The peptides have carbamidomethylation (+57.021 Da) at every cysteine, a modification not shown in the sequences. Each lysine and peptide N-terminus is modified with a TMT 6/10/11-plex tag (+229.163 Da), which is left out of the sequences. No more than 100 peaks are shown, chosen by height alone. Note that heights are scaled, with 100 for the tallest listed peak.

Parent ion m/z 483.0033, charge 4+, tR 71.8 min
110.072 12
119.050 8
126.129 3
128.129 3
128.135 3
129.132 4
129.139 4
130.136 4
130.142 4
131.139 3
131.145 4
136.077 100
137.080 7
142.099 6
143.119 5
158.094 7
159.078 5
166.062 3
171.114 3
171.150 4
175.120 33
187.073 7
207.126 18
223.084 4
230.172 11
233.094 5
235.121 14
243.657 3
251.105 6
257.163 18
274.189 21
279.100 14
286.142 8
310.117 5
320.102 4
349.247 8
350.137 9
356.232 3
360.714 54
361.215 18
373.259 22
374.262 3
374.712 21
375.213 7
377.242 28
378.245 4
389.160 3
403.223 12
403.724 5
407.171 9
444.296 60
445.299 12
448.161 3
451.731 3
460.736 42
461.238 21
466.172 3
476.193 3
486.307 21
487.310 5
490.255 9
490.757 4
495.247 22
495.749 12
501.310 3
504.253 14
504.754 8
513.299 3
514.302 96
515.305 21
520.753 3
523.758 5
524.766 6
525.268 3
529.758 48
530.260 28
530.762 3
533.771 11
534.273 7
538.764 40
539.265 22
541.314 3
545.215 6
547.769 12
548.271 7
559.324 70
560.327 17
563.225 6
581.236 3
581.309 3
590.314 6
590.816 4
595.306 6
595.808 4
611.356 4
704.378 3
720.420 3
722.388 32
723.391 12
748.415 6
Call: FHPHGDSSIYDAVVR
Estimated confidence: 0.99
Modified residues: only the fixed ones; Elemental formula: C84[13C]4H130N23[15N]O25; Monoisotopic mass: 1927.9743 Da; Error: +5.0 ppm; Matched intensity: 79%; Bonds covered: 14 of 14; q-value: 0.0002
Peak assignments: 175.12 is y(1) | 274.19 is y(2) | 373.26 is y(3) | 444.30 is y(4) | 559.32 is y(5) | 722.39 is y(6) | 377.24 is b(1) | 514.30 is b(2) | 611.36 is b(3) | 748.42 is b(4) | 374.71 is b(4)²⁺ | 403.22 is b(5)²⁺ | 460.74 is b(6)²⁺ | 504.25 is b(7)²⁺ | 547.77 is b(8)²⁺ | 158.09 is y(1)-NH3 | 257.16 is y(2)-NH3 | 356.23 is y(3)-NH3 | 541.31 is y(5)-H2O | 704.38 is y(6)-H2O | 451.73 is b(6)-H2O²⁺ | 495.25 is b(7)-H2O²⁺ | 538.76 is b(8)-H2O²⁺ | 595.31 is b(9)-H2O²⁺ | 349.25 is a(1) | 486.31 is a(2) | 720.42 is a(4) | 143.12 is AV-CO internal | 159.08 is DA-CO internal | 171.11 is AV internal | 187.07 is DA internal | 207.13 is HP-CO internal | 235.12 is HP internal | 251.11 is YD-CO internal | 279.10 is YD internal | 286.14 is DAV internal | 310.12 is HGD internal | 350.14 is YDA internal | 407.17 is PHGD internal | 581.24 is PHGDSS internal | 110.07 is imm. H | 136.08 is imm. Y | 230.17 is cleaved tag | 126.13 is reporter | 128.13 is reporter | 128.14 is reporter | 129.13 is reporter | 129.14 is reporter | 130.14 is reporter | 130.14 is reporter | 131.14 is reporter | 131.15 is reporter | 137.08 is imm. Y 13C | 374.26 is y(3) 13C | 375.21 is b(4)²⁺ 13C | 378.25 is b(1) 13C | 403.72 is b(5)²⁺ 13C | 445.30 is y(4) 13C | 461.24 is b(6)²⁺ 13C | 487.31 is a(2) 13C | 495.75 is b(7)-H2O²⁺ 13C | 504.75 is b(7)²⁺ 13C | 515.31 is b(2) 13C | 539.27 is b(8)-H2O²⁺ 13C | 548.27 is b(8)²⁺ 13C | 560.33 is y(5) 13C | 595.81 is b(9)-H2O²⁺ 13C | 723.39 is y(6) 13C

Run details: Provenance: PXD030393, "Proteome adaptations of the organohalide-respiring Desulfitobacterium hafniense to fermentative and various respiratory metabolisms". The material is from Desulfitobacterium hafniense DCB-2. Sample conditions: strain: DCB-2; material: cells; extract: OFF-Gel peptide fraction; fraction: 07. Enzyme used for proteolysis: trypsin. Which instrument and fragmentation? Orbitrap Fusion Lumos and HCD.